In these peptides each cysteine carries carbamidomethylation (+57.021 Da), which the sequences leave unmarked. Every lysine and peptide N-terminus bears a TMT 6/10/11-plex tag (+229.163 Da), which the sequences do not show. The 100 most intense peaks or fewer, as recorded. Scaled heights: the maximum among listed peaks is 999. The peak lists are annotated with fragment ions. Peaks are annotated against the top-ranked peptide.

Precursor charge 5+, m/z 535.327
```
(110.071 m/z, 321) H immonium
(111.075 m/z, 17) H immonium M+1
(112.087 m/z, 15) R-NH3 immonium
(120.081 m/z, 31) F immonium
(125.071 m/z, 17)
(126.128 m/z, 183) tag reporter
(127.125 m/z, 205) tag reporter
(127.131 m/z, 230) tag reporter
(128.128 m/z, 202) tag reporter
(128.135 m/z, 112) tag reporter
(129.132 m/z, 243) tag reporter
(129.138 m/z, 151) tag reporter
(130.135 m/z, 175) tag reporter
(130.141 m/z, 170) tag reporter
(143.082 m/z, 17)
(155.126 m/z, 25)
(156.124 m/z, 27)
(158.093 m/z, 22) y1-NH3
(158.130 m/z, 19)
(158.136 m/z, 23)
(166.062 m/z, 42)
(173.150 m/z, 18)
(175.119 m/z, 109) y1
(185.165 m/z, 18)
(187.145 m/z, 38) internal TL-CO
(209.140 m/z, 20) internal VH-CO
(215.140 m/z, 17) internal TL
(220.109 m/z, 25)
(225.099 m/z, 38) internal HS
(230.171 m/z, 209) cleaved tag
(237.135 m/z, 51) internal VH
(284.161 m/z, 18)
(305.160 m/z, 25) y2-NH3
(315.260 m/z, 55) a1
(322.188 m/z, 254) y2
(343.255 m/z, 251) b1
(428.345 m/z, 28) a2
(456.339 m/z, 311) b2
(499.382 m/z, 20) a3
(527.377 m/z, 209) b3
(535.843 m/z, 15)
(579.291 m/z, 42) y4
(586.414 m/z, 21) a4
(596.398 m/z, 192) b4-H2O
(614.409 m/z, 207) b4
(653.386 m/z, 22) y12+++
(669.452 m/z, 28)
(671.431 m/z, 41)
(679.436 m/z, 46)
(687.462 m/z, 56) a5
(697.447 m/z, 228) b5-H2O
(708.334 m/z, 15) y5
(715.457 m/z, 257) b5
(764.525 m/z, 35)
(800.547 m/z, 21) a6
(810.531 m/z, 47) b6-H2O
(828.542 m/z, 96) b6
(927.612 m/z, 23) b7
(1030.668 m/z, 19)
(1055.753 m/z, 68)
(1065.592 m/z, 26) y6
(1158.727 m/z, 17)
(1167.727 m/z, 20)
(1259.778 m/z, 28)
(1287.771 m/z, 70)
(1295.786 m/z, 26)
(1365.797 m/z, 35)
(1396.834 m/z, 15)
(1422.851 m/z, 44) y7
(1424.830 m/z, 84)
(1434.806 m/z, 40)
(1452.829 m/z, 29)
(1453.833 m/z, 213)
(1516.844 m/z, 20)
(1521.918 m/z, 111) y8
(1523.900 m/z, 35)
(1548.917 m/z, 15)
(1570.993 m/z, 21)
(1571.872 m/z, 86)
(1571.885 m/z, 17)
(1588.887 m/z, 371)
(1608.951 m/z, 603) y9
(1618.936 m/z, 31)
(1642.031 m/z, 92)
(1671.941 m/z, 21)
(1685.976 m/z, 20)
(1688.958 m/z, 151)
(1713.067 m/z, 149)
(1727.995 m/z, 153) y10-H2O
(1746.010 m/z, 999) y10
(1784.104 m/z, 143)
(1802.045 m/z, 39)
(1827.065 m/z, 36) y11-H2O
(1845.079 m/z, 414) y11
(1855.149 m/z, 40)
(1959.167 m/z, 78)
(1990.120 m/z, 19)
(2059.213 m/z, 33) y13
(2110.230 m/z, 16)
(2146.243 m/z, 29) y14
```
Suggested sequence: LLASTLVHSVKKEQEFR, firm
Modifications: only the fixed ones; Formula: C113[13C]12H209N28[15N]3O32; Calculated mass: 2671.5994 Da; Explained intensity: 75%; From protein: Bcl-2-associated transcription factor 1 (BCLAF1, Q9NYF8); Observed mass: 2671.599 Da

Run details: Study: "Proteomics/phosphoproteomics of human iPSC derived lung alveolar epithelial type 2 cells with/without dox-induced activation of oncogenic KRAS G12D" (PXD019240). Derived from Homo sapiens. Sample conditions: strain: iPSC line with NKX2-1 GFP and SFTPC tdTomato reporters; material: iPSC-derived alveolar epithelial type 2 cells; genotype: doxycycline-inducible KRAS G12D in AAVS1; extract: whole proteome; tmt mix: doxycycline vs vehicle. Digestion was done with trypsin. Which instrument? Q Exactive HF-X. Processing: isotope clusters collapsed and converted to charge 1; other peaks left as measured.